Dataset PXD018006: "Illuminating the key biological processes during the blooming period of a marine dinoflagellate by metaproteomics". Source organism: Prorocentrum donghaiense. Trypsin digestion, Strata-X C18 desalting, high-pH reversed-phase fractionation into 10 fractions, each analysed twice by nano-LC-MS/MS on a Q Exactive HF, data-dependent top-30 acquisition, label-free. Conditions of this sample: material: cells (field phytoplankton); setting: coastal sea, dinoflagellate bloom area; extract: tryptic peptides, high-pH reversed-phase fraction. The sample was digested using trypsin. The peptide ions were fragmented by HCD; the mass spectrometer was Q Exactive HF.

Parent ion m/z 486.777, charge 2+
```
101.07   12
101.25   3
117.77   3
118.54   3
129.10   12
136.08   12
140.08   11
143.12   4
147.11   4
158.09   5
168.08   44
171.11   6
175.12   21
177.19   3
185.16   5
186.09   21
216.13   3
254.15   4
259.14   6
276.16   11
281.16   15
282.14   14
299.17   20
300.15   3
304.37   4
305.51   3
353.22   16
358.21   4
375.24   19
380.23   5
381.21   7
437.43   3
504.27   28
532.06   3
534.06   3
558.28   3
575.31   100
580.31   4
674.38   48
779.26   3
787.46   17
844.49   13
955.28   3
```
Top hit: QGLVAEVTR - confident, 99%
Modified residues: none | Elemental formula: C41H73N13O14 | Share of listed intensity explained: 81% | Protein match: Uncharacterized protein (PCOR1329_LOCUS3531, A0ABN9PJE8) | Residues whose order the peaks leave open: none
Peaks accounted for:
y1	175.12
y2	276.16
y3	375.24
y4	504.27
y5	575.31
y6	674.38
y7	787.46
y8	844.49
b2	186.09
b3	299.17
y2-NH3	259.14
y3-NH3	358.21
y5-NH3	558.28
b2-H2O	168.08
b3-H2O	281.16
b3-NH3	282.14
b4-H2O	380.23
b4-NH3	381.21
b6-H2O	580.31
a1	101.07
a2	158.09
int GL-CO	143.12
int GL	171.11
int VAE	300.15